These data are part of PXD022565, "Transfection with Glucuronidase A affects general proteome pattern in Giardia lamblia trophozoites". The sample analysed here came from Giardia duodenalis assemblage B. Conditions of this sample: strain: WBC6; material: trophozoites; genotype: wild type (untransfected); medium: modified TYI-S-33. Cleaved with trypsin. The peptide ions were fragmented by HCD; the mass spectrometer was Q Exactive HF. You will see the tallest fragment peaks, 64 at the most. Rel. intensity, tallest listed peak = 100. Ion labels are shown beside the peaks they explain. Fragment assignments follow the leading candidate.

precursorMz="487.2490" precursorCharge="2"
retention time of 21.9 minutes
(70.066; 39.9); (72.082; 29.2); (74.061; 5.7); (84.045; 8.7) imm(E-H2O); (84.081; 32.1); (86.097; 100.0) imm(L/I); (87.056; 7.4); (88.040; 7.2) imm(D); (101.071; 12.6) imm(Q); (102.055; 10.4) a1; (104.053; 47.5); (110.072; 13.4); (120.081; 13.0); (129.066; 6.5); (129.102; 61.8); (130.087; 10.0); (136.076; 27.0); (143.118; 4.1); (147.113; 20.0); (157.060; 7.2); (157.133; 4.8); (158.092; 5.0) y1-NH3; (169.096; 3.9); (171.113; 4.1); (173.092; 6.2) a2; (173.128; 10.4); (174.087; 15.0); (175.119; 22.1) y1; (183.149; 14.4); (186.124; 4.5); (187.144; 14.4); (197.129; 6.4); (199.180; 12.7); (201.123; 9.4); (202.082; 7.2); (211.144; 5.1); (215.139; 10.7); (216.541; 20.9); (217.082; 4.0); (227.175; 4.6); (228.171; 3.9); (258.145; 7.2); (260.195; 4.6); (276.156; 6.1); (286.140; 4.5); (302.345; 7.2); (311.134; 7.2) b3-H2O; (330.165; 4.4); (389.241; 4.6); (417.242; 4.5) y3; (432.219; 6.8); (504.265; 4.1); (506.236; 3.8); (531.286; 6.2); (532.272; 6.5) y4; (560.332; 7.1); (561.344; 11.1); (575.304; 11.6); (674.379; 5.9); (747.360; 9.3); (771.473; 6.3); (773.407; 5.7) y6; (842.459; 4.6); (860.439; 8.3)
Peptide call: EAQLDIER
Confidence: high
Alternatives: nothing close
Elemental formula: C40H68N12O16
Matched intensity: 24%
Bonds covered: 4 of 7
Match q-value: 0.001
Protein's organism: Giardia duodenalis
Probable second peptide in the scan: MGGKNEPAVADIEK (3+, m/z 486.91): y1 147.113, y2 276.156, y3 389.241, y4 504.265, y5 575.304, y8 842.459